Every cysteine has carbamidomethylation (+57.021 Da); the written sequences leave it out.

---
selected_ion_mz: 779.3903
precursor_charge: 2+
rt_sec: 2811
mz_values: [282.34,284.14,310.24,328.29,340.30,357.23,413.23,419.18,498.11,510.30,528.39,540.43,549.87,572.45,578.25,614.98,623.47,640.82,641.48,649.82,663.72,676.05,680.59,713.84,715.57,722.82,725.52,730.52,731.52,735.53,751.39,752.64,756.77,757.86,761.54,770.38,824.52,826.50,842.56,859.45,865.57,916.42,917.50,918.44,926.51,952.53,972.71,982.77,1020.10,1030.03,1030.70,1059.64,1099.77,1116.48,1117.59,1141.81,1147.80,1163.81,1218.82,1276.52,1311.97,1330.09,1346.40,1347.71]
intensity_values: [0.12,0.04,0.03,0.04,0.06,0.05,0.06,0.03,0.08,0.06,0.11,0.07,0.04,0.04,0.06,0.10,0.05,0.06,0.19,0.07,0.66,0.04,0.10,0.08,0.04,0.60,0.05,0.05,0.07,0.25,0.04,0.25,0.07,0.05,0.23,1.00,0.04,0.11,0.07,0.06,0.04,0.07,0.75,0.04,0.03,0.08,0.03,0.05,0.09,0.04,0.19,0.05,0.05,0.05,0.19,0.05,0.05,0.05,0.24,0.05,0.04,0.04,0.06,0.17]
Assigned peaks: 282.34 is y2, 540.43 is y4, 917.50 is y7, 1030.70 is y8, 1117.59 is y9, 1218.82 is y10, 1347.71 is y11, 722.82 is y12++, 340.30 is b3, 528.39 is b5, 1147.80 is b10, 510.30 is b5-H2O, 641.48 is y5 or b6, 918.44 is y7 iso1
Sequence: LPETSLFETEETR[Label:13C(6)]
Posterior probability: 99%
Modifications: a heavy SILAC label on R13; Molecular formula: C61[13C]6H106N16O26; Monoisotopic mass: 1556.7665 Da

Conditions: Sample from Mus musculus. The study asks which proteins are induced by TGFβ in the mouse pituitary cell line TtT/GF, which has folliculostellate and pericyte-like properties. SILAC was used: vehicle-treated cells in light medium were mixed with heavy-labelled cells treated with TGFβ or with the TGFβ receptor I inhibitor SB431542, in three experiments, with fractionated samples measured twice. Sample conditions: strain: TtT/GF; material: cultured cells; silac mix: vehicle (light) and TGFβ (heavy); fraction: fraction 2. Proteins were digested with trypsin. The instrument in this experiment was LTQ Orbitrap. Low-resolution MS/MS; allow 0.5 m/z on fragment masses.